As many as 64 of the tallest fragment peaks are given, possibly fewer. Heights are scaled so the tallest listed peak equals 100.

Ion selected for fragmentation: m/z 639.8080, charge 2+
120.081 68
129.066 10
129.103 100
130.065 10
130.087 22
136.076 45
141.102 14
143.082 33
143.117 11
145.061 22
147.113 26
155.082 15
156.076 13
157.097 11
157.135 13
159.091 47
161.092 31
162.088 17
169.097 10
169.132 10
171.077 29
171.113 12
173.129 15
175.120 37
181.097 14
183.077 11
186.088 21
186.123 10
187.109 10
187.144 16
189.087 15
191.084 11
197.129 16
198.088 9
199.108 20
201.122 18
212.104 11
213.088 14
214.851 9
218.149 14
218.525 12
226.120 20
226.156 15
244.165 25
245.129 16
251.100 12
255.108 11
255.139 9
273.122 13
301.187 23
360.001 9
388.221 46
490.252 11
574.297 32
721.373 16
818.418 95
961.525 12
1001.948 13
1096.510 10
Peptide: TSSGQPFWSGPK
Confidence: almost certain, 99%
Modifications: none | Formula: C58H83N15O18 | Calculated monoisotopic mass: 1277.6041 Da | Precursor mass error: -2.0 ppm | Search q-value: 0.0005 | Precursor neutral mass: 1277.601 Da | Order not shown by the fragments: T1-S2, S3-Q5
Fragment ions:
- y_1-H2O, 129.103
- y_7, 818.418
- Imm-F, 120.081
- Imm-W, 159.091
- y_4, 388.221
- y_5, 574.297
- a_2, 161.092
- b_2-H2O, 171.077
- y_1, 147.113
- y_2, 244.165
- y_3, 301.187
- y_1-NH3, 130.087
- y_6, 721.373
- b_2, 189.087
- y_2-H2O, 226.156

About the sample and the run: Conditions of this sample: material: conidial surface peptides (trypsin shaving); medium: potato dextrose agar. Enzymatic digestion was performed using trypsin. Spectra from Q Exactive HF.